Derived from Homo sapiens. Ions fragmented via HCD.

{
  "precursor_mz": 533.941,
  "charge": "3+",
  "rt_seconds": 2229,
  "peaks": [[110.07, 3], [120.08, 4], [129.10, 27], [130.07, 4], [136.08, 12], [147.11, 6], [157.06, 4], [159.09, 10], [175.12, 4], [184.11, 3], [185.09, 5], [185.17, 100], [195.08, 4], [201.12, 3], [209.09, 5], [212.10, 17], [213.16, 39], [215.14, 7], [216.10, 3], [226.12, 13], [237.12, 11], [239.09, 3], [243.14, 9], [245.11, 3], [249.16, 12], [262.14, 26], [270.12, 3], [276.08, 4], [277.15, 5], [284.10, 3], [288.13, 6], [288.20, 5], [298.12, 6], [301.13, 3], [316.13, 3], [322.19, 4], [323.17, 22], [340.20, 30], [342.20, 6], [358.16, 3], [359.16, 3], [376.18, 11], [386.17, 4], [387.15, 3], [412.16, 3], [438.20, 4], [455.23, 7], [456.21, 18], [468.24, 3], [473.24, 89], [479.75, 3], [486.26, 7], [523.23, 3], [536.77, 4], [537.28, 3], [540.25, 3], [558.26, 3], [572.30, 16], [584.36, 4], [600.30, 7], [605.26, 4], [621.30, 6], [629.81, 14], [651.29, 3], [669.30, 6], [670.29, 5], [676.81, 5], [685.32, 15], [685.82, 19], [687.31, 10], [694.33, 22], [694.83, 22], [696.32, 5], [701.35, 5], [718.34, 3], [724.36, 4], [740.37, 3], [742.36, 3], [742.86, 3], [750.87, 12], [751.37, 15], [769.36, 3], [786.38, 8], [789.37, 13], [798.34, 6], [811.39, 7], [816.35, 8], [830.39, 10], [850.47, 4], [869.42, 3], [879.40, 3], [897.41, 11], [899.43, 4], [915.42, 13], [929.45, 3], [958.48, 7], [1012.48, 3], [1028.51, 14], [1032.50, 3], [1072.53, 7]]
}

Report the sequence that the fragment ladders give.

In neutral form, the 3+ precursor at m/z 533.941 has a mass of 1598.801 Da.

Stepping through the y ions from the C-terminus, beginning from water plus a proton (19.018):
y2 262.14: +243.12 = perhaps D + K, or R + S (order unknown)
y3 376.18: +114.04 = N
y4 473.24: +97.06 = P
y5 572.30: +99.06 = V
y6 701.35: +129.05 = E
y7 830.39: +129.04 = E
y8 958.48: +128.09 = K
y9 1072.53: +114.05 = N
Beyond the last y ion, up to the whole peptide (MH+): 527.28 = an unassigned stretch

The b series is read from the N-terminus and starts from a proton (1.007):
b2 213.16: +212.15 = perhaps L/I + V (order unknown)
b3 342.20: +129.04 = E
b ion 1028.51: +686.31 = an unassigned stretch

Joining the ladders at b 342.20 and y 1072.53: 186.09 = W

Sequence with mass gaps: [gap 212.15]EWNKEEVPN[gap 243.12].

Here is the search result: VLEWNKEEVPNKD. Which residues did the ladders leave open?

The gap of 212.15 is VL, calculated 212.152.
The gap of 243.12 is KD, calculated 243.122.
Its calculated mass is 1598.794 Da, and the precursor gives 1598.801.

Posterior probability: 0.99
Peak identities: 262.14 (y2+); 376.18 (y3+); 473.24 (y4+); 237.12 (y4++); 572.30 (y5+); 701.35 (y6+); 830.39 (y7+); 958.48 (y8+); 479.75 (y8++); 1072.53 (y9+); 536.77 (y9++); 629.81 (y10++); 694.33 (y11++); 750.87 (y12++); 213.16 (b2+); 342.20 (b3+); 1028.51 (b8+); 245.11 (y2-NH3+); 359.16 (y3-NH3+); 455.23 (y4-H2O+); 456.21 (y4-NH3+); 621.30 (y10-NH3++); 685.32 (y11-H2O++); 742.36 (y12-NH3++); 185.17 (a2+); 184.11 (int(PN-CO)); 212.10 (int(PN)); 243.14 (int(NK)); 288.13 (int(EW-CO)); 298.12 (int(EW-H2O)); 301.13 (int(WN)); 316.13 (int(EW)); 340.20 (int(PNK)); 358.16 (int(EEV)); 486.26 (int(KEEV)); 159.09 (immonium W); 685.82 (y11-H2O++ M+1); 694.83 (y11++ M+1); 742.86 (y12-NH3++ M+1); 751.37 (y12++ M+1)